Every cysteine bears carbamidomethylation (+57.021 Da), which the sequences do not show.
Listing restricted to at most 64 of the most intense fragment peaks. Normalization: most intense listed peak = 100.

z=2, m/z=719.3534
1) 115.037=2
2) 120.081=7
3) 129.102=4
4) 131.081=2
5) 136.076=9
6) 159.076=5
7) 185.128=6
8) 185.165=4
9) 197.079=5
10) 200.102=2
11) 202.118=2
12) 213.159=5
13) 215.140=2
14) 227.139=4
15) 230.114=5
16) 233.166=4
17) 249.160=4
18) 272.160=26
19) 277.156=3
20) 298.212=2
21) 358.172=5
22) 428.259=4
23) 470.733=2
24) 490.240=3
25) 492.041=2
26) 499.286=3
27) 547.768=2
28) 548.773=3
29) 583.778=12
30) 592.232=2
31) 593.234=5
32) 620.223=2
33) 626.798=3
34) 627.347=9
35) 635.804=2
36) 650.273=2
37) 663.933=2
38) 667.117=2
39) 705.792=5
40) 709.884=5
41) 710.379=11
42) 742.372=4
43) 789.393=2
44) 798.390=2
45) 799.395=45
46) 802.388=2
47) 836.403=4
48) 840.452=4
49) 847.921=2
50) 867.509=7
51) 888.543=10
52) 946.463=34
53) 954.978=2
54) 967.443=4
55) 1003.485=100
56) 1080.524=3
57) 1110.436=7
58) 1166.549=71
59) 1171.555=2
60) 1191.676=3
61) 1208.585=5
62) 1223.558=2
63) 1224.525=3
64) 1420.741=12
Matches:
1) SAIYGFGDQSNLR[Label:13C(6)15N(4)] (secure, 99%)
Modifications: a heavy SILAC label on R13 | Matched intensity: 66% | Bonds covered: 10 of 12 | Measured neutral mass: 1436.692 Da | Residues whose order the peaks leave open: S1-A2, S10-N11
Labelled peaks: 120.081 immonium F | 131.081 a2 | 136.076 immonium Y | 159.076 b2 | 185.128 y1 | 249.160 int. IY-CO | 272.160 b3 | 277.156 int. IY | 298.212 y2 | 499.286 y4 | 583.778 y10^2 | 627.347 y5 | 742.372 y6 | 799.395 y7 | 946.463 y8 | 1003.485 y9 | 1166.549 y10

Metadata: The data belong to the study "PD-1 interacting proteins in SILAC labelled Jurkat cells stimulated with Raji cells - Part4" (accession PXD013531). The sample analysed here came from Homo sapiens. Experimental condition: strain: Jurkat T cells with heavy-labelled Raji B cells; material: PD-1-OST affinity-purified complexes from cell lysate; extract: Strep-Tactin affinity purification. The sample was digested using trypsin. Note that the instrument was Orbitrap Fusion Lumos. The peak lists were processed by MaxQuant, which moves fragments of known charge to their 1+ m/z.